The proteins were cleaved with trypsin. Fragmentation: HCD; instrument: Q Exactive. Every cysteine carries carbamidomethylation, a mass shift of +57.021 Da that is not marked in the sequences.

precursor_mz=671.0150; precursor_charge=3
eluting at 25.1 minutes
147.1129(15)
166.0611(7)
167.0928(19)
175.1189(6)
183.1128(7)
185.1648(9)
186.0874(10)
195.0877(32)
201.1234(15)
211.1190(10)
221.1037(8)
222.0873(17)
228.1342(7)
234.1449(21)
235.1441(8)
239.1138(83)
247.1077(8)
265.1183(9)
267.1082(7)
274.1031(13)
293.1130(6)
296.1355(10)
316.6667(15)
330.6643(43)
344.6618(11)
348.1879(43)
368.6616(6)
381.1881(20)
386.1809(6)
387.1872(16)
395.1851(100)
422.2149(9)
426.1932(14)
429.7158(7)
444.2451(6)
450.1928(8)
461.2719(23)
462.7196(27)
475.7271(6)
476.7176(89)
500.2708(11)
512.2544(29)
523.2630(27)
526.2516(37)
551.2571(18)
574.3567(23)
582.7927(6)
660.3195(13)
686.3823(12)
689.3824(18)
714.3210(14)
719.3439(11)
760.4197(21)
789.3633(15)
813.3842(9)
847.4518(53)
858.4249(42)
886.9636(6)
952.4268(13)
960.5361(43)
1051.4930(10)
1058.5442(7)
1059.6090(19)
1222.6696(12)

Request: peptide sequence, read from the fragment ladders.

Precursor: m/z 671.0150; charge: 3+; neutral mass: 2010.023 Da.

y series, C-terminal end first, starting from the mass of water plus a proton (19.018):
y1 147.1129: +128.0951 = K
y2 234.1449: +87.0320 = S
y3 348.1879: +114.0430 = N
y4 461.2719: +113.0840 = L/I
y5 574.3567: +113.0848 = L/I
y6 689.3824: +115.0257 = D
y7 760.4197: +71.0373 = A
y8 847.4518: +87.0321 = S
y9 960.5361: +113.0843 = L/I
y10 1059.6090: +99.0729 = V
y11 1222.6696: +163.0606 = Y
Taking the last y ion from MH+ leaves 788.36 = unidentified residues

b ions: N-terminus first, starting mass one proton (1.007):
b2 239.1138: +238.1065 = a gap that may be H + T (this step gives no order)
b3 296.1355: +57.0217 = G
b5 523.2630: +227.1275 = a gap that may be A + R, or L/I + N, or Q + V (this step gives no order)
b6 660.3195: +137.0565 = H
b7 789.3633: +129.0438 = E
b8 952.4268: +163.0635 = Y
b9 1051.4930: +99.0662 = V

Together the steps give <gap 238.1065>G<gap 227.1275>HEYVLSADLLNSK, with each open stretch written as its mass. Any L could be I.

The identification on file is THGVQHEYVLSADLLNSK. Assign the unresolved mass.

- TH: calculated 238.107, observed 238.1065
- VQ: calculated 227.127, observed 227.1275
The whole peptide comes to 2010.017 Da, against 2010.023 measured.

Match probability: 99%
Fragment annotation: 147.11 is y1, 167.09 is internal HG-CO, 183.11 is internal LS-H2O, 195.09 is internal HG, 201.12 is internal LS, 211.12 is a2, 221.10 is b2-H2O, 228.13 is internal VQ, 234.14 is y2, 239.11 is b2, 265.12 is internal EY-CO, 267.11 is internal HE, 274.10 is internal SAD, 293.11 is internal EY, 296.14 is b3, 330.66 is b6++, 348.19 is y3, 386.18 is b7-H2O++, 387.19 is internal LSAD, 395.19 is b7++, 422.21 is internal HGVQ, 444.25 is y4-NH3, 461.27 is y4, 476.72 is b8++, 523.26 is b5, 526.25 is b9++, 574.36 is y5, 582.79 is b10++, 660.32 is b6, 689.38 is y6, 719.34 is b13++, 760.42 is y7, 789.36 is b7, 847.45 is y8, 886.96 is y16++, 952.43 is b8, 960.54 is y9, 1051.49 is b9, 1059.61 is y10, 1222.67 is y11